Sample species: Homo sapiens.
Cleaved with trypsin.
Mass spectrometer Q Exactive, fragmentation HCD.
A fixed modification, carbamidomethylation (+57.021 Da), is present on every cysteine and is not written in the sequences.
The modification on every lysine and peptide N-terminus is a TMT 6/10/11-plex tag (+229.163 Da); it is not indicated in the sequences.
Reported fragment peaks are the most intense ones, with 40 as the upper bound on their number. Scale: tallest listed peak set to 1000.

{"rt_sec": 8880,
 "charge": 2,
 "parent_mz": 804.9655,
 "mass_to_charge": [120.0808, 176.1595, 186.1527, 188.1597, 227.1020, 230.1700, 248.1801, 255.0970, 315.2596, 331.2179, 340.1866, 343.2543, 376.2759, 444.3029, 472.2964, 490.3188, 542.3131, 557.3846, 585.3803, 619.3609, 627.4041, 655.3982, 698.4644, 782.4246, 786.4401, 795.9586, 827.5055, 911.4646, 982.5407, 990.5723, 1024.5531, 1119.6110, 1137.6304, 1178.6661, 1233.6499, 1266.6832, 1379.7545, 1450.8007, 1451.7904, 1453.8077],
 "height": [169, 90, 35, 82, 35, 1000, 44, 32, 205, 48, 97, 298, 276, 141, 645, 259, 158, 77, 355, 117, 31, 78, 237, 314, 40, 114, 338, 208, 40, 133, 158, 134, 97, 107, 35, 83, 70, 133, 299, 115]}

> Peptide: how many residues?
The peptide has 9 residues.

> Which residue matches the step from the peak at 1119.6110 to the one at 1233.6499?
The two peaks differ by 114.0389; this matches asparagine (N), residue mass 114.0429.

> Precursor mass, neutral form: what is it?
In daltons, 1607.916, from (m/z − 1.00728) × 2.

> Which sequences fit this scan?
LELLEYENK
Est. probability: 0.99

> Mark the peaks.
{"y1": 376.2759, "y2": 490.3188, "y3": 619.3609, "y4": 782.4246, "y5": 911.4646, "y6": 1024.5531, "y7": 1137.6304, "y8": 1266.6832, "b1": 343.2543, "b2": 472.2964, "b3": 585.3803, "b4": 698.4644, "b5": 827.5055, "b6": 990.5723, "b7": 1119.6110, "b8": 1233.6499, "a1": 315.2596, "a2": 444.3029, "a3": 557.3846, "p-H2O²⁺": 795.9586, "tag ion": 230.1700}

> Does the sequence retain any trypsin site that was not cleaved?
None.

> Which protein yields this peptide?
[Pyruvate dehydrogenase (acetyl-transferring)] kinase isozyme 3, mitochondrial (PDK3, Q15120), residues 89 to 97.